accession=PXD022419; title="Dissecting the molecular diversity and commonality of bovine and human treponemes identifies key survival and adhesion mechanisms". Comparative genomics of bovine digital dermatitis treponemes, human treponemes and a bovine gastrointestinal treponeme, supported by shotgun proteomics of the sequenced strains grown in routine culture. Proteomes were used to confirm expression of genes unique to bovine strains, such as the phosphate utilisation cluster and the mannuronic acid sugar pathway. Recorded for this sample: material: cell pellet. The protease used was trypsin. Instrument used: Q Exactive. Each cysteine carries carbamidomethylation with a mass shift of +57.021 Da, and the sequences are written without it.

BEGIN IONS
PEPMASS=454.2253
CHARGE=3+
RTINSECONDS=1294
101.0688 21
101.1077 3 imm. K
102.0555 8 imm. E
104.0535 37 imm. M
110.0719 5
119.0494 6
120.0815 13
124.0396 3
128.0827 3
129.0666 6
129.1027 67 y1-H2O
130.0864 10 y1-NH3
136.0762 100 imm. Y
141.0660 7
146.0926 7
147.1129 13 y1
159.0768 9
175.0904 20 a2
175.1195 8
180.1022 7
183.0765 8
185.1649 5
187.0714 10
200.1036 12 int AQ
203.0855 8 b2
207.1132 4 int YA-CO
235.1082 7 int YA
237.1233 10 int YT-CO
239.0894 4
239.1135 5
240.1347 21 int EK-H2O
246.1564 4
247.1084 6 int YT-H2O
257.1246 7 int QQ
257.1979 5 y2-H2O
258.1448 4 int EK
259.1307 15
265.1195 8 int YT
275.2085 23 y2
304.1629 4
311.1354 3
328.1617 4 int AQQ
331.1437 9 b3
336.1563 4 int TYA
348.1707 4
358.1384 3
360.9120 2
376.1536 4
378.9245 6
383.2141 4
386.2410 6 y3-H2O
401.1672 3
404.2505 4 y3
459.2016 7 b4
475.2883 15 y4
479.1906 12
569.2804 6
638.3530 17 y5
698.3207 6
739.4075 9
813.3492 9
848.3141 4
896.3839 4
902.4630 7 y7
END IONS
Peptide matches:
1) MAQQYTYAEKK (99%)
Modified residues: none | Chemical formula: C60H93N15O19S | Monoisotopic mass: 1359.6493 Da | Matched intensity: 66% | From protein: Histidine--tRNA ligase (hisS, A0AAE6M688) | Protein positions: 385-395 | Residues the ladder does not order: M1-A2, Y5-T6